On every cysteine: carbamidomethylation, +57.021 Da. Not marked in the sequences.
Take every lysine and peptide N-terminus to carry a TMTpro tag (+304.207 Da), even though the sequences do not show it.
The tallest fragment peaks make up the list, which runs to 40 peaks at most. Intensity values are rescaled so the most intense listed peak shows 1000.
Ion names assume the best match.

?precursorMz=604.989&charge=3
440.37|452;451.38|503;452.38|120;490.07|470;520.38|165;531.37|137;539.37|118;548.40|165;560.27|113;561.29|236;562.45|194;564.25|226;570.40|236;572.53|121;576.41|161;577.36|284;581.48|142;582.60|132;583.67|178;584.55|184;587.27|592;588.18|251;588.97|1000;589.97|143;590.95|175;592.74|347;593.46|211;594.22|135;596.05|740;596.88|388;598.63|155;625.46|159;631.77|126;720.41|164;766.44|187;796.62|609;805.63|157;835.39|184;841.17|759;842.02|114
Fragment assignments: y5 at 564.25 | y7 at 720.41 | y8 at 835.39 | b4 at 766.44 | b9(2+) at 625.46 | b12(2+) at 805.63 | b13(2+) at 841.17 | b12-H2O(2+) at 796.62
Rank 1: VSQFLVDGVCTVAN (high)
Modified residues: only the fixed ones
Elemental formula: C73[13C]7H130N18[15N]2O25S
Monoisotopic mass: 1811.9412 Da
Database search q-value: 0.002
Neutral mass: 1811.945 Da
Order taken from the database: V1-F4, L5-V6, G8-V9, C10-V12

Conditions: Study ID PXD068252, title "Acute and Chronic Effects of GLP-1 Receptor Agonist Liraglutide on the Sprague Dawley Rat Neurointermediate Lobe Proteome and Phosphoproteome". Taxonomy: Rattus norvegicus. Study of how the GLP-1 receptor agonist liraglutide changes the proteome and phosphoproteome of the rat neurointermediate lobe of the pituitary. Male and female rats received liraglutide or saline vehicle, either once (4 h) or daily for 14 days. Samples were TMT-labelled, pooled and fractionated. Conditions of this sample: material: neurointermediate lobe of pituitary; strain: Sprague Dawley; fraction: 10. Protein digestion was performed with trypsin. The mass spectrometer used was Orbitrap Fusion Lumos, with CID as the fragmentation method. Low-resolution MS/MS; allow 0.5 m/z on fragment masses.